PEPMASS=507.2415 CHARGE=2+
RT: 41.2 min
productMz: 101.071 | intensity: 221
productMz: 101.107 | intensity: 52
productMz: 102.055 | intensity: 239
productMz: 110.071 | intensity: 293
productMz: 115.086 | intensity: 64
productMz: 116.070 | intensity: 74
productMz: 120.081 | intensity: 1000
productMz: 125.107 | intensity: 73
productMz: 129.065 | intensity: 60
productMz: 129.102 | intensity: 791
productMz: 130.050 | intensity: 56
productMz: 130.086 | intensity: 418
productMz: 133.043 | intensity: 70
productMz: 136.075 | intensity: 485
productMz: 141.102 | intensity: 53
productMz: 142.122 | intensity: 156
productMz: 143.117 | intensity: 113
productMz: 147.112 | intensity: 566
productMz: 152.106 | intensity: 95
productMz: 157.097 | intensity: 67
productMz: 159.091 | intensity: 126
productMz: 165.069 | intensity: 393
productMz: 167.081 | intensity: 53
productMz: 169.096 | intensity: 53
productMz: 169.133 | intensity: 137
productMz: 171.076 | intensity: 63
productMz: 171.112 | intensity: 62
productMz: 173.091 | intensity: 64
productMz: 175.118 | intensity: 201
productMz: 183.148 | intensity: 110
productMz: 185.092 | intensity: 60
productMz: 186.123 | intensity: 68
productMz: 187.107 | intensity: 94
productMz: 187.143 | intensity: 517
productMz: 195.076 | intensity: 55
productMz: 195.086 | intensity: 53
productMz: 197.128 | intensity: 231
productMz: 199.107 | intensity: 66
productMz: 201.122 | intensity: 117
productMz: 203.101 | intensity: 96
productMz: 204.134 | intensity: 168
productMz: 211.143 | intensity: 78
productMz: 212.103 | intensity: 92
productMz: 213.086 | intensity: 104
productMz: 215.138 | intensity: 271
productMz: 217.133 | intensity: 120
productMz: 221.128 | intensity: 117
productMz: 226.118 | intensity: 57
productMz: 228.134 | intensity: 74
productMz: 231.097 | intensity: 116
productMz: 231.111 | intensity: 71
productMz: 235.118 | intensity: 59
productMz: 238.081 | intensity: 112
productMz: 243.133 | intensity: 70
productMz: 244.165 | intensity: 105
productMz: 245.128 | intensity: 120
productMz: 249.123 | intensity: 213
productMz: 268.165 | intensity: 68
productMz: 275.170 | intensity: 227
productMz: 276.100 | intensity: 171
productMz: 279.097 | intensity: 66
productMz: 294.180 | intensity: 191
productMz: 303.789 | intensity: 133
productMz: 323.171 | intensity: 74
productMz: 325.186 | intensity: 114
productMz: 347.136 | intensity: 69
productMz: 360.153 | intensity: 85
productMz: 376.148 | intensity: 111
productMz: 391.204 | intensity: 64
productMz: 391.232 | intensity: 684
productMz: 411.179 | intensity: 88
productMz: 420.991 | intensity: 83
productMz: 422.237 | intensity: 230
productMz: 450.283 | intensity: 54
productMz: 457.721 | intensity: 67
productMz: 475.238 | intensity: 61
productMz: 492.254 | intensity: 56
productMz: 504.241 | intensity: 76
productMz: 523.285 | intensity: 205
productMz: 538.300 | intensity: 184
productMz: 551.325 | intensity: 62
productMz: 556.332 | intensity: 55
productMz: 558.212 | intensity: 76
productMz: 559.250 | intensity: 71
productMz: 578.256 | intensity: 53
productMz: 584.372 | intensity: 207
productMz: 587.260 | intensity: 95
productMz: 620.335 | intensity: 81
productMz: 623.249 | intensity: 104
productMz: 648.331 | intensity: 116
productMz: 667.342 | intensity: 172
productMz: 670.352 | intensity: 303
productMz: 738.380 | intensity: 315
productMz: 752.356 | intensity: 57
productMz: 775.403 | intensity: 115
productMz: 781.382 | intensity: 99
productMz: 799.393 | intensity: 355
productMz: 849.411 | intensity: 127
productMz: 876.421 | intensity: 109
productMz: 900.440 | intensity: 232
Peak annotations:
147.112 y1+
294.180 y2+
391.232 y3+
538.300 y4+
667.342 y5+
738.380 y6+
276.100 b2+
347.136 b3+
623.249 b5+
129.102 y1-H2O+
130.086 y1-NH3+
849.411 y7-NH3+
212.103 b2-CH4SO+
559.250 b5-CH4SO+
475.238 p-CH4SO++
101.071 imm. Q
101.107 imm. K
102.055 imm. E
120.081 imm. F
Interpretation: M(+15.99)QAEFPFK
Estimated confidence: 0.99
Mods: oxidation on M1
Theoretical neutral mass: 1012.4688 Da
Mass error: -0.4 ppm
Matched intensity: 36%
Bonds covered: 6 of 7
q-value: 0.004
Measured neutral mass: 1012.468 Da
Peptide ends: one end was not made by the enzyme

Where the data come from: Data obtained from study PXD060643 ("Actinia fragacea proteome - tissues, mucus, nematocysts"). Species sampled: Actinia fragacea. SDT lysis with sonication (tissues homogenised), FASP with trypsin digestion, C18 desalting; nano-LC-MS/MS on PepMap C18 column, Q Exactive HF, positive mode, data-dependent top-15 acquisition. Recorded for this sample: extract: SDT buffer protein extract, trypsin digest. Protein cleavage by trypsin. The instrument was Q Exactive HF, and the fragmentation method was HCD.